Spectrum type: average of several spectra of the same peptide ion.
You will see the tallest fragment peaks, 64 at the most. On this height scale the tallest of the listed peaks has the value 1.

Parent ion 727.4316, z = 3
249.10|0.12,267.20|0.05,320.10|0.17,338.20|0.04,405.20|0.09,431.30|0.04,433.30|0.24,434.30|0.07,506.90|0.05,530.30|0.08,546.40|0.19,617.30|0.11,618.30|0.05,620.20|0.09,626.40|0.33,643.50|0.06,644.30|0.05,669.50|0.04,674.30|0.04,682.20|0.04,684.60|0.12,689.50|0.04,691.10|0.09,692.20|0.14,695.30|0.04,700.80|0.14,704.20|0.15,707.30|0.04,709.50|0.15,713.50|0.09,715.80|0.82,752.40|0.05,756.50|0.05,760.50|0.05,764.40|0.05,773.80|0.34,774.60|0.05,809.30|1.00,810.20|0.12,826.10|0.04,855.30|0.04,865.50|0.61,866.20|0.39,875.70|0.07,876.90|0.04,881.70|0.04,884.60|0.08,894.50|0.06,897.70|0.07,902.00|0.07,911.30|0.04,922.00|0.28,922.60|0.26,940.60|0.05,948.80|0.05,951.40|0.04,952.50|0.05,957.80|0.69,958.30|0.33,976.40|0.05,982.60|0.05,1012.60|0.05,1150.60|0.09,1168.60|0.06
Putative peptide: EHALLAYTLGVKQLIVAVNK (0.99)
Calculated monoisotopic mass: 2179.2729 Da
Order not fixed by the main ion series: T8-K12, V18-K20
Assigned peaks: b2-H2O (249.10) | b2 (267.20) | b3-H2O (320.10) | b3 (338.20) | y4 (431.30) | b4-H2O or b12^3 (433.30) | y5 (530.30) | b5-H2O (546.40) | b6-H2O (617.30) | b6-H2O 13C (618.30) | y6-NH3 (626.40) | y6 (643.50) | y19^3 (684.60) | y13^2 (692.20) | y7 (756.50) | y14^2 (773.80) | y15^2 (809.30) | b15^2 (826.10) | y16^2 (865.50) | b16^2 (875.70) | y8 (884.60) | b17^2 (911.30) | y17^2 (922.00) | y18^2 (957.80) | b11-H2O (1150.60)

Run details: Taxon: Schizosaccharomyces pombe. Peptide fragmentation: CID. Fragment tolerance: 0.5 m/z.